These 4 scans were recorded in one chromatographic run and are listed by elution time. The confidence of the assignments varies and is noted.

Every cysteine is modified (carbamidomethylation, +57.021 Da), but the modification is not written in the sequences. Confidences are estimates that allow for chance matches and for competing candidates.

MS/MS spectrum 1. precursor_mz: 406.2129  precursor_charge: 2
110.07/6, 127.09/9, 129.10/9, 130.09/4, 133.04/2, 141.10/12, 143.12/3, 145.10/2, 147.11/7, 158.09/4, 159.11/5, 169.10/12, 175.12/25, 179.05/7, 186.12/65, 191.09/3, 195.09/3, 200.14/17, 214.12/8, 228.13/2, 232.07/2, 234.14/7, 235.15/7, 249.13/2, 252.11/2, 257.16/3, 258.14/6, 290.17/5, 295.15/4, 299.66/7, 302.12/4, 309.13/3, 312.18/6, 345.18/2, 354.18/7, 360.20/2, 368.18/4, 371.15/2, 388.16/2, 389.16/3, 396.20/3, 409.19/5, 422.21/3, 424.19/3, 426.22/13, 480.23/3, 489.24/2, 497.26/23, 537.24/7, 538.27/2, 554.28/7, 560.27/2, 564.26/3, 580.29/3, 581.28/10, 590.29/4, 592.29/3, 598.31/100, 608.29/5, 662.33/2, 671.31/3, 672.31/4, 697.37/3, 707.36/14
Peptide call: NVTANHR
Match confidence: 0.99
Chemical formula: C32H54N14O11 | Precursor neutral mass: 810.411 Da
Fragment annotation:
110.07/6 "immonium H", 127.09/9 "?", 129.10/9 "?", 130.09/4 "?", 133.04/2 "?", 141.10/12 "?", 143.12/3 "?", 145.10/2 "?", 147.11/7 "?", 158.09/4 "y1-NH3+", 159.11/5 "?", 169.10/12 "?", 175.12/25 "y1+", 179.05/7 "?", 186.12/65 "a2+", 191.09/3 "?", 195.09/3 "?", 200.14/17 "?", 214.12/8 "b2+", 228.13/2 "?", 232.07/2 "?", 234.14/7 "?", 235.15/7 "?", 249.13/2 "y4++", 252.11/2 "int NH", 257.16/3 "?", 258.14/6 "?", 290.17/5 "?", 295.15/4 "y2-NH3+", 299.66/7 "y5++", 302.12/4 "?", 309.13/3 "?", 312.18/6 "y2+", 345.18/2 "?", 354.18/7 "?", 360.20/2 "?", 368.18/4 "?", 371.15/2 "?", 388.16/2 "?", 389.16/3 "?", 396.20/3 "?", 409.19/5 "y3-NH3+", 422.21/3 "?", 424.19/3 "int TANH", 426.22/13 "y3+", 480.23/3 "y4-NH3+", 489.24/2 "?", 497.26/23 "y4+", 537.24/7 "?", 538.27/2 "?", 554.28/7 "?", 560.27/2 "?", 564.26/3 "?", 580.29/3 "y5-H2O+", 581.28/10 "y5-NH3+", 590.29/4 "?", 592.29/3 "?", 598.31/100 "y5+", 608.29/5 "?", 662.33/2 "?", 671.31/3 "?", 672.31/4 "?", 697.37/3 "y6+", 707.36/14 "?"

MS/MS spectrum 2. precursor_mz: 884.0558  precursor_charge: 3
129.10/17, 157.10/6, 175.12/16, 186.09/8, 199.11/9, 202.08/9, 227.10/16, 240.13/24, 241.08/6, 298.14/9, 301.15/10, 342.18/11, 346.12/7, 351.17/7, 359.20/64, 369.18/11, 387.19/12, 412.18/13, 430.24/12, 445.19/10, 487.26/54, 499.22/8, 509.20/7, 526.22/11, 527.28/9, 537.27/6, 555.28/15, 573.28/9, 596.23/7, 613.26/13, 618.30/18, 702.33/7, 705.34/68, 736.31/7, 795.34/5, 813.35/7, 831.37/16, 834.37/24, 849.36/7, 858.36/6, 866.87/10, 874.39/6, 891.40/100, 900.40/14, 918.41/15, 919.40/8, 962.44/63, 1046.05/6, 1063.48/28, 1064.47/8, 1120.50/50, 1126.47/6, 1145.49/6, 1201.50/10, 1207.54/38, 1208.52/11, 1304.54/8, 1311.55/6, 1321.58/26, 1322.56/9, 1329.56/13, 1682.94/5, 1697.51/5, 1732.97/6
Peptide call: EKESVEESPEGQNSGTAGESMGAPSR
Match confidence: 0.99
Chemical formula: C104H168N32O47S | Protein match: Probable G-protein coupled receptor 179 (GPR179, Q6PRD1) | Precursor neutral mass: 2649.146 Da
Fragment annotation:
129.10/17 "?", 157.10/6 "?", 175.12/16 "y1+", 186.09/8 "int GQ", 199.11/9 "int PE-CO", 202.08/9 "int NS", 227.10/16 "int PE", 240.13/24 "b2-H2O+", 241.08/6 "?", 298.14/9 "?", 301.15/10 "?", 342.18/11 "y3-NH3+", 346.12/7 "int EES", 351.17/7 "?", 359.20/64 "y3+", 369.18/11 "b3-H2O+", 387.19/12 "b3+", 412.18/13 "int PEGQ", 430.24/12 "y4+", 445.19/10 "int ESVE", 487.26/54 "y5+", 499.22/8 "?", 509.20/7 "?", 526.22/11 "int PEGQN", 527.28/9 "?", 537.27/6 "?", 555.28/15 "b5-H2O+", 573.28/9 "b5+", 596.23/7 "?", 613.26/13 "int PEGQNS", 618.30/18 "y6+", 702.33/7 "b6+", 705.34/68 "y7+", 736.31/7 "?", 795.34/5 "?", 813.35/7 "?", 831.37/16 "b7+", 834.37/24 "y8+", 849.36/7 "?", 858.36/6 "y18-NH3++", 866.87/10 "y18++", 874.39/6 "?", 891.40/100 "y9+", 900.40/14 "b8-H2O+", 918.41/15 "b8+", 919.40/8 "?", 962.44/63 "y10+", 1046.05/6 "?", 1063.48/28 "y11+", 1064.47/8 "?", 1120.50/50 "y12+", 1126.47/6 "?", 1145.49/6 "?", 1201.50/10 "?", 1207.54/38 "y13+", 1208.52/11 "?", 1304.54/8 "y14-NH3+", 1311.55/6 "?", 1321.58/26 "y14+", 1322.56/9 "?", 1329.56/13 "?", 1682.94/5 "?", 1697.51/5 "?", 1732.97/6 "?"

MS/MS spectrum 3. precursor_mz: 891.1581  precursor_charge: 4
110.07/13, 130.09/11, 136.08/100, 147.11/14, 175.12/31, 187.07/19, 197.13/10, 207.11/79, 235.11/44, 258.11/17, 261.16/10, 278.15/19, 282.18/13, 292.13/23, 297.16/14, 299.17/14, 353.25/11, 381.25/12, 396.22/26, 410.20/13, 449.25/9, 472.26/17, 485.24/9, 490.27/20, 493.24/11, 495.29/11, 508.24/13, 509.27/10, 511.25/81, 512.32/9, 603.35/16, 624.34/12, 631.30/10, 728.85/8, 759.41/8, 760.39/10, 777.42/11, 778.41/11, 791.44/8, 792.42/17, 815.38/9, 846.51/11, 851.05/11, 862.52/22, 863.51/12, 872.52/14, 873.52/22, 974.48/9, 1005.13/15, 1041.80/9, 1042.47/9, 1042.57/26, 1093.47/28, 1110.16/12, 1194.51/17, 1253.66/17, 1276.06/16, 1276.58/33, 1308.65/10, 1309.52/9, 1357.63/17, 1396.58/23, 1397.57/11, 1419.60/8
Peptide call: YAGEQGLQYPTHLINPSASHSDTPETEETEMK isolated at M+1
Match confidence: 0.65
Not ruled out: YAGEQGLQYPTHLIN(deam)PSASHSDTPETEETEMK (0.15); YAGEQ(deam)GLQYPTHLINPSASHSDTPETEETEMK (0.05); YAGEQGLQ(deam)YPTHLINPSASHSDTPETEETEMK (0.05)
Protein match: Serine/threonine-protein kinase D1 (PRKD1, Q15139) | Precursor neutral mass: 3560.603 Da (M+1 peak)
Fragment annotation (first sequence):
110.07/13 "immonium H", 130.09/11 "y1-NH3+", 136.08/100 "immonium Y", 147.11/14 "y1+", 175.12/31 "?", 187.07/19 "?", 197.13/10 "?", 207.11/79 "a2+", 235.11/44 "b2+", 258.11/17 "int AGE", 261.16/10 "?", 278.15/19 "y2+", 282.18/13 "?", 292.13/23 "b3+", 297.16/14 "?", 299.17/14 "int QGL", 353.25/11 "?", 381.25/12 "?", 396.22/26 "?", 410.20/13 "?", 449.25/9 "int PTHL", 472.26/17 "?", 485.24/9 "?", 490.27/20 "?", 493.24/11 "?", 495.29/11 "?", 508.24/13 "y4+", 509.27/10 "?", 511.25/81 "?", 512.32/9 "?", 603.35/16 "?", 624.34/12 "?", 631.30/10 "?", 728.85/8 "?", 759.41/8 "?", 760.39/10 "?", 777.42/11 "?", 778.41/11 "?", 791.44/8 "?", 792.42/17 "?", 815.38/9 "?", 846.51/11 "?", 851.05/11 "y23+++", 862.52/22 "?", 863.51/12 "?", 872.52/14 "?", 873.52/22 "?", 974.48/9 "?", 1005.13/15 "?", 1041.80/9 "?", 1042.47/9 "?", 1042.57/26 "?", 1093.47/28 "y9+", 1110.16/12 "?", 1194.51/17 "y10+", 1253.66/17 "?", 1276.06/16 "?", 1276.58/33 "?", 1308.65/10 "?", 1309.52/9 "?", 1357.63/17 "y24++", 1396.58/23 "y12+", 1397.57/11 "?", 1419.60/8 "?"

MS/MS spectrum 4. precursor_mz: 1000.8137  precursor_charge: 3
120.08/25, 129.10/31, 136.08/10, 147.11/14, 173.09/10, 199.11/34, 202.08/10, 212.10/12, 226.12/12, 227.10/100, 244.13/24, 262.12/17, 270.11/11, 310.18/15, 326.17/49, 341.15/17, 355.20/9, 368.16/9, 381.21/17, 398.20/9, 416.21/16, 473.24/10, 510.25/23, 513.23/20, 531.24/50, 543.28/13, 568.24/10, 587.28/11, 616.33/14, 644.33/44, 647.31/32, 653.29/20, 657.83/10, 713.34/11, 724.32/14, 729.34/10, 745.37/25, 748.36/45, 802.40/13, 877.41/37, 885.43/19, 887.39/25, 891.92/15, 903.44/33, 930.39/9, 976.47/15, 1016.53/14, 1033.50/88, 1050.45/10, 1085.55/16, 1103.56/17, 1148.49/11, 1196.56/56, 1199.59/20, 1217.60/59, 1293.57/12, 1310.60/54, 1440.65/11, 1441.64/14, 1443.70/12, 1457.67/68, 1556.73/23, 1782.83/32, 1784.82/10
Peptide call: ATDKDITGTLSNPEVFNYGVETHEAYK isolated at M+1
Match confidence: 0.90
Chemical formula: C132H199N33O47 | Protein match: Ribosyldihydronicotinamide dehydrogenase [quinone] (NQO2, P16083) | Precursor neutral mass: 2999.419 Da (M+1 peak)
Fragment annotation:
120.08/25 "immonium F", 129.10/31 "y1-H2O+", 136.08/10 "immonium Y", 147.11/14 "y1+", 173.09/10 "b2+", 199.11/34 "int PE-CO", 202.08/10 "int SN", 212.10/12 "int NP", 226.12/12 "?", 227.10/100 "int PE", 244.13/24 "int DK", 262.12/17 "int FN", 270.11/11 "b3-H2O+", 310.18/15 "y2+", 326.17/49 "int PEV", 341.15/17 "int NPE", 355.20/9 "?", 368.16/9 "int ETH", 381.21/17 "y3+", 398.20/9 "b4-H2O+", 416.21/16 "b4+", 473.24/10 "int PEVF", 510.25/23 "y4+", 513.23/20 "b5-H2O+", 531.24/50 "b5+", 543.28/13 "b11-H2O++", 568.24/10 "?", 587.28/11 "int PEVFN", 616.33/14 "a6+", 644.33/44 "b6+", 647.31/32 "y5+", 653.29/20 "?", 657.83/10 "b13++", 713.34/11 "b14-H2O++", 724.32/14 "?", 729.34/10 "y12++", 745.37/25 "b7+", 748.36/45 "y6+", 802.40/13 "b8+", 877.41/37 "y7+", 885.43/19 "b9-H2O+", 887.39/25 "?", 891.92/15 "y15++", 903.44/33 "b9+", 930.39/9 "?", 976.47/15 "y8+", 1016.53/14 "b10+", 1033.50/88 "y9+", 1050.45/10 "?", 1085.55/16 "b11-H2O+", 1103.56/17 "b11+", 1148.49/11 "?", 1196.56/56 "y10+", 1199.59/20 "b12-H2O+", 1217.60/59 "b12+", 1293.57/12 "y11-NH3+", 1310.60/54 "y11+", 1440.65/11 "y12-NH3+", 1441.64/14 "?", 1443.70/12 "b14+", 1457.67/68 "y12+", 1556.73/23 "y13+", 1782.83/32 "y15+", 1784.82/10 "?"

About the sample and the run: The sample derives from Homo sapiens. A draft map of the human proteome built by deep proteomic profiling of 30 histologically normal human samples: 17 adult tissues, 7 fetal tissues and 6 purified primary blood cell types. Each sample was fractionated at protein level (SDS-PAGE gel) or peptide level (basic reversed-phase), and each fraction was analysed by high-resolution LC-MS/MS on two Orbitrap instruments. Sample conditions: clinical group: histologically normal; time: adult; material: retina; extract: basic reversed-phase peptide fractionation; method: basic reversed-phase fractionation, LTQ Orbitrap Elite; fraction: 10. The digesting enzyme was trypsin. The fragments were produced by HCD.